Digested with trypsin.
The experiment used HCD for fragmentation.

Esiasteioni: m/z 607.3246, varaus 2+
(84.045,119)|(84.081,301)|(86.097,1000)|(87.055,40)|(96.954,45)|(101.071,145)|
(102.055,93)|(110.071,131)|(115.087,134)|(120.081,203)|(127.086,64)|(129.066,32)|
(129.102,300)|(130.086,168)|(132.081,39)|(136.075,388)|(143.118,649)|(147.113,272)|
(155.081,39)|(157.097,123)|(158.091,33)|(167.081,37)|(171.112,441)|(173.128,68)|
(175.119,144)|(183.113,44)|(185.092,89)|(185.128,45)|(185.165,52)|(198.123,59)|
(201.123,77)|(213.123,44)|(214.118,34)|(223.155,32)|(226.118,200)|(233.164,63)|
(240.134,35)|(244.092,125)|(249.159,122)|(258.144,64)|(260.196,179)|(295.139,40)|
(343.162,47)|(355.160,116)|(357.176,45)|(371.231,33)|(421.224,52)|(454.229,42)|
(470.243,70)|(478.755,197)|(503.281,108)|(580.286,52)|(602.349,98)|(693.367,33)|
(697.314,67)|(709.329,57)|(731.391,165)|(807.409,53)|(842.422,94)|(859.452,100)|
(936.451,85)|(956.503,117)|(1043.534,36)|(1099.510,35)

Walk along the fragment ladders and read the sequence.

For precursor m/z 607.3246 and charge 2+: neutral mass 1212.635 Da.

Here is the y series, read from the C-terminus and starting from water plus a proton (19.018):
y1 147.113: +128.095 = K
y2 260.196: +113.083 = L/I
y4 503.281: +243.085 = a gap that could be D + Q, or E + N, or G + W
y5 602.349: +99.068 = V
y6 731.391: +129.042 = E
y7 859.452: +128.061 = Q
y8 956.503: +97.051 = P
y9 1043.534: +87.031 = S
Whole peptide (MH+) minus the last y ion: 170.11 = a gap that could be A + V, or G + L/I

b series, reading in from the N-terminus, initial value a proton (1.007):
b2 171.112: +170.105 = a gap that could be A + V, or G + L/I
b3 258.144: +87.032 = S

Together the steps give {170.105}SPQEV{243.085}LK, with each open stretch written as its mass. Each L may be isoleucine.

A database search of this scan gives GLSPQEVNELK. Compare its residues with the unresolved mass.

170.105 = GL (calculated 170.106)
243.085 = NE (calculated 243.086)
The peptide's calculated mass is 1212.635 Da.

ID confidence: firm
Peak labels: {"86.097": "immonium L/I", "143.118": "a2", "171.112": "b2", "84.081": "immonium K-NH3", "129.102": "y1-H2O", "147.113": "y1", "226.118": "PQ internal", "478.755": "y8(2+)", "260.196": "y2", "130.086": "y1-NH3", "731.391": "y6", "101.071": "immonium Q", "244.092": "NE internal", "157.097": "SP-CO internal", "84.045": "immonium E-H2O", "956.503": "y8", "355.160": "PQE internal", "503.281": "y4", "859.452": "y7", "602.349": "y5", "842.422": "y7-NH3", "102.055": "immonium E", "185.092": "SP internal", "201.123": "LS internal", "470.243": "y8-NH3(2+)", "173.128": "LS-CO internal", "697.314": "PQEVNE internal", "258.144": "b3", "198.123": "PQ-CO internal", "421.224": "y7-H2O(2+)", "343.162": "EVN internal", "357.176": "QEV internal", "183.113": "LS-H2O internal", "454.229": "PQEV internal", "87.055": "immonium N", "167.081": "SP-H2O internal", "1043.534": "y9", "240.134": "b3-H2O", "214.118": "VN internal", "371.231": "y3-H2O"}